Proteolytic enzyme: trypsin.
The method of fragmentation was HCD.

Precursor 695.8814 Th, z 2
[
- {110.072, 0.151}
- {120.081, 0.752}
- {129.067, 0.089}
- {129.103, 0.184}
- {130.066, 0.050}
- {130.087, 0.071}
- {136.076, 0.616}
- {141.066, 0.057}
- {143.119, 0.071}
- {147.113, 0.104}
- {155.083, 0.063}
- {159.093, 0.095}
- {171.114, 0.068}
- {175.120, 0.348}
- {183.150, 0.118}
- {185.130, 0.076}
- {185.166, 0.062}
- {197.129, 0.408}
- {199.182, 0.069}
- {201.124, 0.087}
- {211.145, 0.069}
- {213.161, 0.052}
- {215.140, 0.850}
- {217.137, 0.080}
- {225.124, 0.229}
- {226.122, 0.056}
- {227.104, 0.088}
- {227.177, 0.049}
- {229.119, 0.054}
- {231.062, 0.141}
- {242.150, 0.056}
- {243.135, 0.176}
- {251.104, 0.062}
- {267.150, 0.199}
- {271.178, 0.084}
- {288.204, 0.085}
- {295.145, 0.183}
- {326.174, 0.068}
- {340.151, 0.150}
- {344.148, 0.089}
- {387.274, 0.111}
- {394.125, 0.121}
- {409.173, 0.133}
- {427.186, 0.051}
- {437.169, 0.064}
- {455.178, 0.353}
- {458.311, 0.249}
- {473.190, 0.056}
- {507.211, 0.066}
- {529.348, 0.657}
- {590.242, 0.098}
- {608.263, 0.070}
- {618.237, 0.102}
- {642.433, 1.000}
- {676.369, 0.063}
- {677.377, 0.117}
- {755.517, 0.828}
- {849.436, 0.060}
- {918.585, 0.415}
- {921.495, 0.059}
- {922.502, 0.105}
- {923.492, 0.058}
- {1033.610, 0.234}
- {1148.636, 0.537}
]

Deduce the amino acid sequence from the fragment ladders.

Precursor m/z 695.8814 at 2+ works out to 1389.748 Da neutral mass.

y series, read from the C-terminus, beginning at water plus a proton (19.018):
y1 175.120: +156.102 = R
y2 288.204: +113.084 = L/I
y3 387.274: +99.070 = V
y4 458.311: +71.037 = A
y5 529.348: +71.037 = A
y6 642.433: +113.085 = L/I
y7 755.517: +113.084 = L/I
y8 918.585: +163.068 = Y
y9 1033.610: +115.025 = D
y10 1148.636: +115.026 = D
Going from the last y ion to the whole peptide (MH+): 242.12 = a gap that could be E + L/I, or K + N, or N + Q

b ladder (N-terminus first), start = proton (1.007):
b2 243.135: +242.128 = a gap that could be E + L/I, or K + N
b4 473.190: +230.055 = a mass that would fit D + D

The steps fix <gap 242.128>DDYLLAAVLR, where a mass stands for residues that they leave open. Any L could be I.

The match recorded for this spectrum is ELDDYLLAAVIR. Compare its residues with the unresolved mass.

242.128 = EL (calculated 242.127)
Whole peptide: calculated 1389.750 Da, measured 1389.748.

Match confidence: firm, 99%
Annotated peaks: 175.120 -> y1 +R, 288.204 -> y2 +I, 387.274 -> y3 +V, 458.311 -> y4 +A, 529.348 -> y5 +A, 642.433 -> y6 +L, 755.517 -> y7 +L, 918.585 -> y8 +Y, 1033.610 -> y9 +D, 1148.636 -> y10 +D, 243.135 -> b2 +EL, 473.190 -> b4 +DD, 271.178 -> y2-17, 225.124 -> b2-18, 340.151 -> b3-18, 455.178 -> b4-18, 215.140 -> a2, 143.119 -> int. AV-28, 171.114 -> int. AV, 185.130 -> int. LA, 185.166 -> int. VI-28, 199.182 -> int. LL-28, 201.124 -> int. LD-28, 213.161 -> int. VI, 227.177 -> int. LL, 229.119 -> int. LD, 231.062 -> int. DD, 242.150 -> int. AAV, 344.148 -> int. LDD, 394.125 -> int. DDY, 507.211 -> int. LDDY, 136.076 -> Imm-Y